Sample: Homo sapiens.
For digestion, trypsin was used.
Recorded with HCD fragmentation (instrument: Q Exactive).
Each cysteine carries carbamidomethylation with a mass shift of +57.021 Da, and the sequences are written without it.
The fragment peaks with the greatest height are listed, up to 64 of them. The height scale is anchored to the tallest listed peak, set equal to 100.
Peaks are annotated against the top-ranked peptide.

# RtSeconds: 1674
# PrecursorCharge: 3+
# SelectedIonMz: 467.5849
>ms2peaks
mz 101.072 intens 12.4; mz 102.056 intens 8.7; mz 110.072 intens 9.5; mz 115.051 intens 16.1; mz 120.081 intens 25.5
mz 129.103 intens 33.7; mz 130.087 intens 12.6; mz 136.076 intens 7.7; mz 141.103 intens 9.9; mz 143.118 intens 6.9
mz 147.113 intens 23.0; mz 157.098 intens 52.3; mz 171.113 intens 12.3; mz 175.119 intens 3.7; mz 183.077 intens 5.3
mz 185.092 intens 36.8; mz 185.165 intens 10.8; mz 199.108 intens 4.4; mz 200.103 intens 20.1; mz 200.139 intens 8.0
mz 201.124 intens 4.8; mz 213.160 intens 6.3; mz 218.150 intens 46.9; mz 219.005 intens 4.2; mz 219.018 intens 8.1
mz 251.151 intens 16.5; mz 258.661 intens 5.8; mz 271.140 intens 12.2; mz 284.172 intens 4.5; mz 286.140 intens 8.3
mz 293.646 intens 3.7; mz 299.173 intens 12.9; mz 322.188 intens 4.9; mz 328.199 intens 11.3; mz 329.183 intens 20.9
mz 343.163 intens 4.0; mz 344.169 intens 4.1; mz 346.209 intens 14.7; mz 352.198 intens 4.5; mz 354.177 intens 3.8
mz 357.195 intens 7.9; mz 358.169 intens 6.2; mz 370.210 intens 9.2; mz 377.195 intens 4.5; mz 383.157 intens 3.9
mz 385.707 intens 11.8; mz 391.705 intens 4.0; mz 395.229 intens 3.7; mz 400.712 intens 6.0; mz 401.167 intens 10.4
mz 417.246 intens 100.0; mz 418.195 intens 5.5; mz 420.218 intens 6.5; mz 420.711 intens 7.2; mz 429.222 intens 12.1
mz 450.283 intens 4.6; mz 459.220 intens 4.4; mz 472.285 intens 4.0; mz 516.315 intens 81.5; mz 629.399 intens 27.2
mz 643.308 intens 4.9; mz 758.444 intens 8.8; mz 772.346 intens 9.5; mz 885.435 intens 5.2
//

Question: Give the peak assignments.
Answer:
147.113	y(1) +K
218.150	y(2) +A
346.209	y(3) +Q
417.246	y(4) +A
516.315	y(5) +V
258.661	y(5)^2
629.399	y(6) +L
758.444	y(7) +E
185.092	b(2) +SP
286.140	b(3) +T
401.167	b(4) +D
643.308	b(5) +K[GG]
772.346	b(6) +E
885.435	b(7) +L
129.103	y(1)-H2O
130.087	y(1)-NH3
200.139	y(2)-H2O
201.124	y(2)-NH3
328.199	y(3)-H2O
329.183	y(3)-NH3
383.157	b(4)-H2O
157.098	a(2)
143.118	VA-CO internal
171.113	VA internal
185.165	LV-CO internal
199.108	PT internal
200.103	AQ internal
213.160	LV internal
271.140	AQA internal
299.173	VAQ internal
370.210	VAQA internal
459.220	TDK[GG] internal
101.072	imm Q
102.056	imm E

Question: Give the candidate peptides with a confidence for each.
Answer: SPTDK[GG]ELVAQAK
Match probability: 99%
Other possibilities: n/a